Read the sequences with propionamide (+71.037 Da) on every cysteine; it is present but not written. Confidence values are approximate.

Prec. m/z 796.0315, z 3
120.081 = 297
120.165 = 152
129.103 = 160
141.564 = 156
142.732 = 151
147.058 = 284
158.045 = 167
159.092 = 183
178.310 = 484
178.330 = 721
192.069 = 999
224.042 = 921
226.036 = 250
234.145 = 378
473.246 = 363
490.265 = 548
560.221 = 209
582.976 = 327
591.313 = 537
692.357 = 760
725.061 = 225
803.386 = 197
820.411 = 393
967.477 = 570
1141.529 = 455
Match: SGIGWTGSGGEQQCFQTTGAQSK
Estimated probability: 0.90
Chemical formula: C99H152N30O37S
Precursor error: +3.0 ppm
Share of listed intensity explained: 45%
Cleavages seen: 7 of 22
Precursor neutral mass: 2385.073 Da
Order not shown by the fragments: S1-Q13, G19-Q21, S22-K23
Peak assignments:
- imm F, 120.081
- y1-H2O, 129.103
- imm W, 159.092
- y2, 234.145
- y5, 490.265
- y6, 591.313
- y7, 692.357
- y8-NH3, 803.386
- y8, 820.411
- y9, 967.477
- y10, 1141.529

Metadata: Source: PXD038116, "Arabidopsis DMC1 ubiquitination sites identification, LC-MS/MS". Recorded for this sample: organism: Arabidopsis thaliana; material: recombinant DMC1 protein purified from Escherichia coli; treatment: in vitro ubiquitination assay. The proteins underwent trypsin digestion. Instrument of acquisition: Orbitrap Fusion Lumos.